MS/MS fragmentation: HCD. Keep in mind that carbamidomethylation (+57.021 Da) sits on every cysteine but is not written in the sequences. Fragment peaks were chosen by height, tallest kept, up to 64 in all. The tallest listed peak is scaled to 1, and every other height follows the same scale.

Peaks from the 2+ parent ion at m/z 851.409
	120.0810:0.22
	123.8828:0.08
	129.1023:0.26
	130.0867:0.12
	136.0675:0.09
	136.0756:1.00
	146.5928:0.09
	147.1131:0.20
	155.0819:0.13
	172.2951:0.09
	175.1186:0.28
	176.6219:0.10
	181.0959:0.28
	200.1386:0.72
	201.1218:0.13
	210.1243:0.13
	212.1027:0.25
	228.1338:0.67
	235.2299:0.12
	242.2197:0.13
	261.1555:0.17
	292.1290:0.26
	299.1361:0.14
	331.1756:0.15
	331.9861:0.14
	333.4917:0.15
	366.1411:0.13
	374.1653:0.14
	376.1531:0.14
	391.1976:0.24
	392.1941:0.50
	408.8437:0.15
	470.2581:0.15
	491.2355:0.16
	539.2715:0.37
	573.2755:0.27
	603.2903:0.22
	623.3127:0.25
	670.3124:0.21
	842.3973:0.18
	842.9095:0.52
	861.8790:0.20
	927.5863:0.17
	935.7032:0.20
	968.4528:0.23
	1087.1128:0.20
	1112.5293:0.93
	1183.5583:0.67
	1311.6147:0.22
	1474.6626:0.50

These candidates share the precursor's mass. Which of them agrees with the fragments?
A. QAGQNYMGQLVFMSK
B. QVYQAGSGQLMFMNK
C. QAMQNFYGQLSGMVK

Selected: B, QVYQAGSGQLMFMNK.

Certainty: 99%
Ions assigned:
| m/z | ion |
|---|---|
| 120.0810 | imm(F) |
| 129.1023 | y1-H2O |
| 130.0867 | y1-NH3 |
| 136.0756 | imm(Y) |
| 147.1131 | y1 |
| 200.1386 | a2 |
| 210.1243 | b2-H2O |
| 228.1338 | b2 |
| 261.1555 | y2 |
| 292.1290 | internal YQ |
| 374.1653 | b3-NH3 |
| 391.1976 | b3 |
| 392.1941 | y3 |
| 539.2715 | y4 |
| 573.2755 | b5-NH3 |
| 670.3124 | y5 |
| 842.3973 | precursor-H2O(2+) |
| 842.9095 | precursor-NH3(2+) |
| 968.4528 | y8 |
| 1112.5293 | y10 |
| 1183.5583 | y11 |
| 1311.6147 | y12 |
| 1474.6626 | y13 |